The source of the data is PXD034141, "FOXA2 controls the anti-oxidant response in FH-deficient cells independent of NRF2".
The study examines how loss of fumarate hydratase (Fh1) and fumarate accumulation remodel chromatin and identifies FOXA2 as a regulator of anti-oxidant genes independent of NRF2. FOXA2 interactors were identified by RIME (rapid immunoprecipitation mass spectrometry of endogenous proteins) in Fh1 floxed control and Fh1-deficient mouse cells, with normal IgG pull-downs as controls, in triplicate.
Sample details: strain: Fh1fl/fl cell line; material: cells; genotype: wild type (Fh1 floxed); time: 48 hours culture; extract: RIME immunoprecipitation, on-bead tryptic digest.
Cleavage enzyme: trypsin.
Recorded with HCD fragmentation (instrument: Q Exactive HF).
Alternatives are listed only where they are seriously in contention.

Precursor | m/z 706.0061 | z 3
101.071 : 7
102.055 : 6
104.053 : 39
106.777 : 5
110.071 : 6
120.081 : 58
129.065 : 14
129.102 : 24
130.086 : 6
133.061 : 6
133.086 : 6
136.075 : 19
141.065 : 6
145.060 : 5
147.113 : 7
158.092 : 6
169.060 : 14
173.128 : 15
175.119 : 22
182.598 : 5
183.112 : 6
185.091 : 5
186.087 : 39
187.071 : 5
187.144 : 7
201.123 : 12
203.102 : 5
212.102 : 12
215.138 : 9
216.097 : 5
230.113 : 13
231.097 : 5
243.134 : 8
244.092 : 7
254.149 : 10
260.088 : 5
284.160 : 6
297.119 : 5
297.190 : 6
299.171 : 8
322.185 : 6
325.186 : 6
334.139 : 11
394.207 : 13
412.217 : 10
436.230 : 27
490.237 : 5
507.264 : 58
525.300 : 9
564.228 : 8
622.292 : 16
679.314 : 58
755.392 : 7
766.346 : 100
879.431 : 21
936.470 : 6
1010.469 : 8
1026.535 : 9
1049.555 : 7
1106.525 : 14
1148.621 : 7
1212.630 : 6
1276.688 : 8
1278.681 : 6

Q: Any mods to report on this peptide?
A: Affirmative: deamidation on N16.

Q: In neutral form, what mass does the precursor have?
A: By the relation M = (m/z − 1.00728) × 3, M is 2114.996 Da.

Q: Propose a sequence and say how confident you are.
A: {"AGTLSITEFADMLSGN(deam)AGGFR": "99%"}

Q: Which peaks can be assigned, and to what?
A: 175.119 y1+, 322.185 y2+, 436.230 y4+, 507.264 y5+, 622.292 y6+, 679.314 y7+, 766.346 y8+, 879.431 y9+, 1010.469 y10+, 129.065 b2+, 230.113 b3+, 1106.525 b11+, 158.092 y1-NH3+, 490.237 y5-NH3+, 212.102 b3-H2O+, 325.186 b4-H2O+, 412.217 b5-H2O+, 525.300 b6-H2O+, 755.392 b8-H2O+, 101.071 a2+, 145.060 SG internal, 173.128 LS-CO internal, 183.112 LS-H2O internal, 186.087 AGG internal, 187.071 AD internal, 187.144 TL-CO internal, 201.123 LS internal, 203.102 TE-CO internal, 215.138 TL internal, 231.097 TE internal, 244.092 GN(deam)A internal, 260.088 SGN(deam) internal, 334.139 FAD internal, 102.055 imm. E, 104.053 imm. M, 120.081 imm. F

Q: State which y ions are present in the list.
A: y1, y2, y4, y5, y6, y7, y8, y9 and y10.